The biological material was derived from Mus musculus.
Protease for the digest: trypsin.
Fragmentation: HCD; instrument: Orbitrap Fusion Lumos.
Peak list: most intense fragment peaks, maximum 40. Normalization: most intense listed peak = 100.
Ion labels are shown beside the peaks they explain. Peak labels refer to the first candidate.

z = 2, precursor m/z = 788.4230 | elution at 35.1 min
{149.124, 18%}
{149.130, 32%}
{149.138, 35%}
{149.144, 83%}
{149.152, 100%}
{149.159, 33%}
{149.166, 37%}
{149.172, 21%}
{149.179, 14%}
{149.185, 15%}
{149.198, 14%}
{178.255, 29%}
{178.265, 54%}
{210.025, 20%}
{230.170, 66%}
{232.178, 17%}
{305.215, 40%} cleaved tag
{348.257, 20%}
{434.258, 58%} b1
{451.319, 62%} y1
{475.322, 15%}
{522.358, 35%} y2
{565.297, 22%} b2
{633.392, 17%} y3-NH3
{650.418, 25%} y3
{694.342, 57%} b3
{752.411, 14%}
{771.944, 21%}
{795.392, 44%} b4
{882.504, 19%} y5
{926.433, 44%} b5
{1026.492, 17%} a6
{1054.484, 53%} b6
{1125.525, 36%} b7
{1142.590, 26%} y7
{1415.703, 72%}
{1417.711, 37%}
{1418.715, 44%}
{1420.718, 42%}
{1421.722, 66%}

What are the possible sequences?
(tmtpro)-EMETMQAK(tmtpro)
Reliability: very high
Other possibilities: nothing close